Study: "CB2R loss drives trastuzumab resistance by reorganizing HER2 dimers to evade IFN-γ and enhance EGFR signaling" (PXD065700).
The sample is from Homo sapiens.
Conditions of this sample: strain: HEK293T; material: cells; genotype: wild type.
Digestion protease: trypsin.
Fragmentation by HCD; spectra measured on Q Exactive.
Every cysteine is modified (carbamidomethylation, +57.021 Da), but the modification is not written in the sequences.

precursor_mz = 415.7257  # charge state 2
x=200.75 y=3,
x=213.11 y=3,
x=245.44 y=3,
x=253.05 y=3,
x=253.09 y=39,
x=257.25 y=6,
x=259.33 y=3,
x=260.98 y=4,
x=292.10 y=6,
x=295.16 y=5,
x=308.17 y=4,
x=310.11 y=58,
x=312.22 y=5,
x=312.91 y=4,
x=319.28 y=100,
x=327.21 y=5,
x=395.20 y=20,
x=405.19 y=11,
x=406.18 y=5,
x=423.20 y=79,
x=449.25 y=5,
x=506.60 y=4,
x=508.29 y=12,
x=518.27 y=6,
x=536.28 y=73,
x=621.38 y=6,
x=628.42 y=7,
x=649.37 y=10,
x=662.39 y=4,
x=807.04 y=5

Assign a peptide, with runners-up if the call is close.
DHGLLIY (confidence 0.98)

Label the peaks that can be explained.
b4 (423.20), b5 (536.28), b3 (310.11), b2 (253.09), a4 (395.20), a5 (508.29), b4-H2O (405.19), b6 (649.37), b5-H2O (518.27), a6 (621.38), b3-H2O (292.10), y2 (295.16), HGL internal (308.17)

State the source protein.
Small ribosomal subunit protein mS40 (MRPS18B, Q9Y676), residues 159 to 165.